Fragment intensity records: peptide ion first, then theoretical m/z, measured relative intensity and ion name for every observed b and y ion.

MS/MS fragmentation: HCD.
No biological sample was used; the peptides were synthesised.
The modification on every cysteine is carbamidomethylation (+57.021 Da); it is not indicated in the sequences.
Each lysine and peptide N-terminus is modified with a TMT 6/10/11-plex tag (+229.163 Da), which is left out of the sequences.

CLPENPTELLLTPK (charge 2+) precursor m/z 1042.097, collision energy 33
376.276 = 110 = y1
390.201 = 340 = b1
473.328 = 999 = y2
503.285 = 470 = b2
574.376 = 280 = y3
600.338 = 10 = b3
687.460 = 120 = y4
729.380 = 110 = b4
790.958 = 10 = y12++
800.544 = 70 = y5
843.423 = 220 = b5
847.500 = 10 = y13++
913.628 = 50 = y6
940.476 = 10 = b6
1170.566 = 60 = b8
1240.771 = 60 = y9
1283.650 = 50 = b9
1354.814 = 10 = y10
1396.734 = 60 = b10
1509.818 = 40 = b11
1580.910 = 40 = y12
1610.866 = 40 = b12

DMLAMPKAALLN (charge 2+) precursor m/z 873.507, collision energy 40
133.061 = 30 = y1
246.145 = 30 = y2
345.197 = 759 = b1
476.238 = 569 = b2
589.322 = 649 = b3
623.359 = 420 = b7++
658.877 = 589 = b8++
660.359 = 999 = b4
694.396 = 839 = b9++
750.938 = 380 = b10++
791.399 = 549 = b5
807.480 = 110 = b11++
858.561 = 20 = y6
955.614 = 180 = y7
1086.654 = 40 = y8
1157.691 = 30 = y9

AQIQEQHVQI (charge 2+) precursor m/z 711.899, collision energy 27
260.160 = 60 = y2
301.207 = 20 = b1
359.229 = 50 = y3
429.266 = 10 = b2
496.288 = 80 = y4
532.788 = 969 = b7++
542.350 = 30 = b3
582.322 = 999 = b8++
624.346 = 50 = y5
646.351 = 869 = b9++
670.409 = 50 = b4
753.389 = 10 = y6
799.451 = 120 = b5
881.448 = 10 = y7
927.510 = 200 = b6
1064.569 = 80 = b7
1163.637 = 70 = b8

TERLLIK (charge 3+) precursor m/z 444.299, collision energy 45
308.684 = 270 = b3++
331.218 = 210 = b1
365.226 = 90 = b4++
376.276 = 999 = y1
421.768 = 60 = b5++
436.318 = 30 = y5++
460.260 = 310 = b2
489.360 = 450 = y2
500.839 = 10 = y6++
602.444 = 180 = y3
616.362 = 20 = b3
715.528 = 80 = y4
729.446 = 10 = b4
842.530 = 20 = b5
955.614 = 70 = b6

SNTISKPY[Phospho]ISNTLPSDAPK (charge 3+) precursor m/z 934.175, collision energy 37
317.202 = 100 = b1
376.276 = 340 = y1
422.242 = 60 = y6++
431.245 = 80 = b2
473.328 = 999 = y2
532.293 = 180 = b3
544.366 = 789 = y3
545.337 = 450 = b6++
593.863 = 20 = b7++
645.377 = 190 = b4
659.393 = 80 = y4
715.378 = 100 = b8++
732.409 = 130 = b5
746.425 = 90 = y5
771.920 = 90 = b9++
815.436 = 40 = b10++
843.477 = 859 = y6
872.458 = 150 = b11++
922.982 = 80 = b12++
956.561 = 130 = y7
979.524 = 70 = b13++
1057.609 = 50 = y8
1089.667 = 120 = b6
1129.079 = 30 = b16++
1258.684 = 40 = y10

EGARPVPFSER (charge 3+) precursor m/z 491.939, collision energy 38
175.119 = 739 = y1
304.162 = 40 = y2
318.161 = 140 = y5++
322.190 = 629 = b4++
359.213 = 150 = b1
370.716 = 50 = b5++
391.194 = 90 = y3
416.234 = 170 = b2
420.250 = 300 = b6++
468.777 = 70 = b7++
487.271 = 360 = b3
494.272 = 20 = y8++
529.791 = 10 = y9++
538.262 = 120 = y4
542.311 = 180 = b8++
558.301 = 220 = y10++
585.827 = 210 = b9++
635.315 = 999 = y5
650.348 = 270 = b10++
734.383 = 40 = y6
831.436 = 539 = y7
1115.596 = 20 = y10

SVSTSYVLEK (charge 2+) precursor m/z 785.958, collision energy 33
317.202 = 260 = b1
376.276 = 999 = y1
416.271 = 240 = b2
503.303 = 170 = b3
505.318 = 210 = y2
604.350 = 100 = b4
618.402 = 310 = y3
691.382 = 140 = b5
717.471 = 160 = y4
854.446 = 230 = b6
880.534 = 120 = y5
953.514 = 270 = b7
967.566 = 140 = y6
1066.598 = 130 = b8
1068.614 = 110 = y7
1155.646 = 220 = y8
1195.641 = 180 = b9
1254.714 = 130 = y9

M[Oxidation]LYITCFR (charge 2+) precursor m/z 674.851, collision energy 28
175.119 = 889 = y1
322.187 = 180 = y2
377.206 = 999 = b1
482.218 = 150 = y3
490.290 = 400 = b2
583.266 = 340 = y4
653.353 = 839 = b3
696.350 = 320 = y5
766.437 = 519 = b4
859.413 = 739 = y6
867.485 = 290 = b5
972.497 = 929 = y7
1027.515 = 320 = b6
1174.584 = 200 = b7

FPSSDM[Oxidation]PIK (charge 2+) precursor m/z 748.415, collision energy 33
376.276 = 330 = y1
377.239 = 999 = b1
474.291 = 20 = b2
489.360 = 20 = y2
560.299 = 100 = y8++
561.323 = 20 = b3
586.413 = 190 = y3
648.355 = 20 = b4
733.448 = 70 = y4
763.382 = 190 = b5
910.418 = 20 = b6
1119.592 = 70 = y8

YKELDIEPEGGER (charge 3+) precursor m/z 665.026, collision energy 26
175.119 = 150 = y1
322.654 = 30 = y6++
375.749 = 50 = b2++
393.234 = 20 = b1
418.204 = 230 = y4
440.271 = 170 = b3++
496.813 = 130 = b4++
547.247 = 10 = y5
554.326 = 999 = b5++
610.868 = 150 = b6++
644.300 = 380 = y6
675.389 = 739 = b7++
723.916 = 10 = b8++
773.342 = 70 = y7
788.437 = 260 = b9++
800.923 = 60 = y12++
816.948 = 30 = b10++
845.459 = 60 = b11++
886.427 = 350 = y8
909.980 = 200 = b12++
1001.453 = 60 = y9
1107.645 = 20 = b5
1114.537 = 50 = y10
1349.772 = 30 = b7

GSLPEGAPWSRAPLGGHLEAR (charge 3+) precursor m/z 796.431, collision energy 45
175.119 = 719 = y1
246.156 = 689 = y2
287.192 = 280 = b1
370.196 = 40 = y7++
374.224 = 839 = b2
487.308 = 999 = b3
584.361 = 30 = b4
588.833 = 20 = y11++
625.342 = 80 = y5
632.349 = 30 = y12++
682.363 = 60 = y6
684.367 = 110 = b11++
713.403 = 250 = b5
719.886 = 40 = b12++
739.385 = 150 = y7
770.425 = 529 = b6
773.916 = 40 = y14++
809.434 = 40 = y15++
837.945 = 60 = y16++
841.462 = 400 = b7
852.469 = 100 = y8
853.465 = 120 = b15++
881.976 = 170 = b16++
949.521 = 430 = y9
950.505 = 210 = b17++
950.992 = 70 = y18++
1020.559 = 240 = y10
1124.594 = 30 = b9
1211.626 = 30 = b10

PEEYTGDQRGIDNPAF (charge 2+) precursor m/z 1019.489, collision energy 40
166.086 = 30 = y1
237.123 = 70 = y2
327.223 = 30 = b1
334.176 = 230 = y3
456.266 = 460 = b2
585.308 = 599 = b3
653.317 = 80 = b9++
681.828 = 50 = b10++
738.370 = 40 = b11++
748.371 = 340 = b4
795.883 = 529 = b12++
849.419 = 230 = b5
852.905 = 90 = b13++
889.453 = 60 = y8
901.431 = 60 = b14++
906.441 = 170 = b6
1017.511 = 779 = y9
1021.468 = 999 = b7
1132.538 = 30 = y10
1149.526 = 160 = b8
1189.560 = 70 = y11
1290.607 = 100 = y12
1453.671 = 70 = y13
1582.713 = 50 = y14

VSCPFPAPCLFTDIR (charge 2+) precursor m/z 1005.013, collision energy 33
175.119 = 240 = y1
288.203 = 999 = y2
329.239 = 330 = b1
416.271 = 220 = b2
504.278 = 20 = y4
511.260 = 20 = y8++
576.301 = 310 = b3
651.346 = 30 = y5
673.354 = 50 = b4
764.430 = 30 = y6
820.422 = 310 = b5
917.475 = 30 = b6
924.461 = 10 = y7
988.512 = 280 = b7
1021.514 = 130 = y8
1092.551 = 40 = y9
1189.603 = 280 = y10
1245.596 = 20 = b9
1336.672 = 40 = y11
1358.680 = 10 = b10
1433.725 = 210 = y12
1593.755 = 40 = y13
1680.787 = 100 = y14
1721.823 = 40 = b13
1834.907 = 20 = b14